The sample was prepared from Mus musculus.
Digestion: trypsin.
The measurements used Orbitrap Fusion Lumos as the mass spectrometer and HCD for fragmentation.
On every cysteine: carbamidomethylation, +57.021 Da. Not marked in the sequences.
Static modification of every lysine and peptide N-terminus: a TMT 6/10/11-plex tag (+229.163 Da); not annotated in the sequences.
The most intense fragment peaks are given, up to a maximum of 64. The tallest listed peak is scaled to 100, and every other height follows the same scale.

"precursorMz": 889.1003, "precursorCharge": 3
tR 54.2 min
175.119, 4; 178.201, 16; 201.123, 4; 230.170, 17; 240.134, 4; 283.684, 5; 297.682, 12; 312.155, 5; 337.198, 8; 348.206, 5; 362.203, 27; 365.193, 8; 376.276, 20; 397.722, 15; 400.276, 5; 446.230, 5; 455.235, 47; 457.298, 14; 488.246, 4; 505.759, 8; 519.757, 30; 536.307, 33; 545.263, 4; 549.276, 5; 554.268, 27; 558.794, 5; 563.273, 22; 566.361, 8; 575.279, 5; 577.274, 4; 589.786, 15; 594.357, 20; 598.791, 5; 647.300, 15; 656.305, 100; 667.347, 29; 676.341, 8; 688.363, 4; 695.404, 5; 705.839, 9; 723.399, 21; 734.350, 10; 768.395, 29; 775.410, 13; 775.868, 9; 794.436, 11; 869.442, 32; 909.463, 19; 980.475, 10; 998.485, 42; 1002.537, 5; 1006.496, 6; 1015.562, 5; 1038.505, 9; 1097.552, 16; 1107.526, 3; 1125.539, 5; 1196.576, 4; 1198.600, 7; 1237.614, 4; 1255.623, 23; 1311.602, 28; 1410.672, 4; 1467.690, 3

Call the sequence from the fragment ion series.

Precursor record: m/z 889.1003 | charge 3+ | neutral mass 2664.279 Da.

y series, reading in from the C-terminus, initial value water plus a proton (19.018):
y1 376.276: +357.258 = K(+229.16)
y2 536.307: +160.031 = C(+57.02)
y3 667.347: +131.040 = M
y4 768.395: +101.048 = T
y5 869.442: +101.047 = T
y6 998.485: +129.043 = E
y7 1097.552: +99.067 = V
y8 1198.600: +101.048 = T
y9 1255.623: +57.023 = G
Delta mass, final y ion to intact peptide (MH+): 1409.66 = an open gap

b series, read from the N-terminus, starting from a proton (1.007):
b2 400.276: +399.269 = a gap, perhaps A + V, or G + L/I, after taking off the terminal +229.16
b3 457.298: +57.022 = G
b4 594.357: +137.059 = H
b5 723.399: +129.042 = E
b6 794.436: +71.037 = A
b7 909.463: +115.027 = D
b8 1038.505: +129.042 = E
b9 1125.539: +87.034 = S
b10 1196.576: +71.037 = A
b11 1311.602: +115.026 = D
b12 1410.672: +99.070 = V
b13 1467.690: +57.018 = G

Reading, N- to C-terminus: [399.269]GHEADESADVGTVETTMCK (unresolved stretches are given as masses).

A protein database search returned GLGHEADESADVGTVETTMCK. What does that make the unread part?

399.269: [TMT6plex]-GL, 399.268 by calculation
Total: 2664.278 Da calculated, 2664.279 Da from the precursor.

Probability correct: 0.99
Peak annotations: {"internal TV": 201.123, "intact tag": 230.170, "b4++": 297.682, "b5++": 362.203, "y1": 376.276, "b6++": 397.722, "b2": 400.276, "b7-H2O++": 446.230, "b7++": 455.235, "b3": 457.298, "b8++": 519.757, "y2": 536.307, "y7++": 549.276, "b9-H2O++": 554.268, "b9++": 563.273, "a4": 566.361, "b10-H2O++": 589.786, "b4": 594.357, "b10++": 598.791, "b11-H2O++": 647.300, "b11++": 656.305, "y3": 667.347, "a5": 695.404, "b12++": 705.839, "b5": 723.399, "b13++": 734.350, "y4": 768.395, "b14-H2O++": 775.868, "b6": 794.436, "y5": 869.442, "b7": 909.463, "y6-H2O": 980.475, "y6": 998.485, "b8": 1038.505, "y7": 1097.552, "b9-H2O": 1107.526, "b9": 1125.539, "b10": 1196.576, "y8": 1198.600, "y9-H2O": 1237.614, "y9": 1255.623, "b11": 1311.602, "b12": 1410.672, "b13": 1467.690}